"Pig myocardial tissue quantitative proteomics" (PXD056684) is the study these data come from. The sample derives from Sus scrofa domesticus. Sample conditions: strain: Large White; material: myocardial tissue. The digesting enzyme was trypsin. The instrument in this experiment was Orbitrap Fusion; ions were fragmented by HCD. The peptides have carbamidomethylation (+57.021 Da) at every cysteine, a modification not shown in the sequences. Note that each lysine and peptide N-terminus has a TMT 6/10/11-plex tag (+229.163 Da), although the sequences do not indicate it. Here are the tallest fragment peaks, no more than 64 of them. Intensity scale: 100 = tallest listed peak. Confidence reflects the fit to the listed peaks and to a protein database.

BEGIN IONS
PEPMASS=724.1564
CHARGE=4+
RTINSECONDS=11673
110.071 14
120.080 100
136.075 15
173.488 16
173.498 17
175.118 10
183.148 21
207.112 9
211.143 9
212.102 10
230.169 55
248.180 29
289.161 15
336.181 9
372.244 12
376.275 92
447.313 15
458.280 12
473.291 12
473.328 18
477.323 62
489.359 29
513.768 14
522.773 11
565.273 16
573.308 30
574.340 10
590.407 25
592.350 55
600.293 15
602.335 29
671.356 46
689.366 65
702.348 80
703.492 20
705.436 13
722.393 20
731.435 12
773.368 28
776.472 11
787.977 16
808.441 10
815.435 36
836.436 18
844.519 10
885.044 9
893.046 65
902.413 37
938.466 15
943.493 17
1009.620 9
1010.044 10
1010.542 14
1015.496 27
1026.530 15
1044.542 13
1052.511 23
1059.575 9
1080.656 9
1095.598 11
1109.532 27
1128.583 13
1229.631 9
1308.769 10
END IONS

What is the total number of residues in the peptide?
Number of residues: 23.

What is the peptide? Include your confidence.
AATESFASDPILYRPVAVALDTK, 99%

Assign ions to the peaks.
376.275 = y1; 477.323 = y2; 592.350 = y3; 705.436 = y4; 776.472 = y5; 731.435 = y11^2+; 787.977 = y12^2+; 844.519 = y13^2+; 893.046 = y14^2+; 372.244 = b2; 473.291 = b3; 602.335 = b4; 689.366 = b5; 836.436 = b6; 1109.532 = b9; 1010.044 = b17^2+; 1059.575 = b18^2+; 574.340 = y3-18; 671.356 = b5-18; 808.441 = a6; 183.148 = internal PI-28; 211.143 = internal PI; 120.080 = imm(F); 136.075 = imm(Y); 230.169 = tag ion; 1010.542 = b17^2+ isotope

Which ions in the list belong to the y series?
y1, y2, y3, y4, y5, y11, y12, y13 and y14.

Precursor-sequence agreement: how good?
The calculated m/z comes out at 724.1573, for an error of -1.3 ppm.

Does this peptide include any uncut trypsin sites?
The peptide contains none.